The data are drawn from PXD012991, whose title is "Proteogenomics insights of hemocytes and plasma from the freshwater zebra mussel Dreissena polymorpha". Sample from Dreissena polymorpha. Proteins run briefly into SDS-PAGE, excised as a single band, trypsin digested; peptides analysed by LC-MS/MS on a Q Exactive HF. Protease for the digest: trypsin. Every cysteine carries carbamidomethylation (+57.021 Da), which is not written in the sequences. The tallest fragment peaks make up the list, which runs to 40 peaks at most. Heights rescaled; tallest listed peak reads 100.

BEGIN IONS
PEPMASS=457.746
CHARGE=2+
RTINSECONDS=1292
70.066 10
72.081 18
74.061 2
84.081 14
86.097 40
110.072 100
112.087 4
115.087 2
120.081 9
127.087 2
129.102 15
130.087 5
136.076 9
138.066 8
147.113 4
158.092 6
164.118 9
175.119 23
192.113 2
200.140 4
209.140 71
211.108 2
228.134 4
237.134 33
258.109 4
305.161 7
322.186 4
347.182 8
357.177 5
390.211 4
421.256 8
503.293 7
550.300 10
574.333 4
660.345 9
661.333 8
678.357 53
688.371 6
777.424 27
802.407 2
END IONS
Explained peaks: 175.119 = y1 +R, 322.186 = y2 +F, 550.300 = y4 +DL, 678.357 = y5 +Q, 777.424 = y6 +V, 237.134 = b2 +HV, 158.092 = y1-NH3, 305.161 = y2-NH3, 660.345 = y5-H2O, 661.333 = y5-NH3, 347.182 = b3-H2O, 209.140 = a2, 200.140 = int. VQ-CO, 228.134 = int. VQ, 357.177 = int. QDL, 72.081 = imm(V), 86.097 = imm(L/I), 110.072 = imm(H), 112.087 = imm(R-NH3), 120.081 = imm(F)
Candidates, best first:
1) HVQDLFR - firm
Monoisotopic mass: 913.4770 Da; From protein: Uncharacterized protein (DPMN_104945, A0A9D4HCF5); Location: 26-32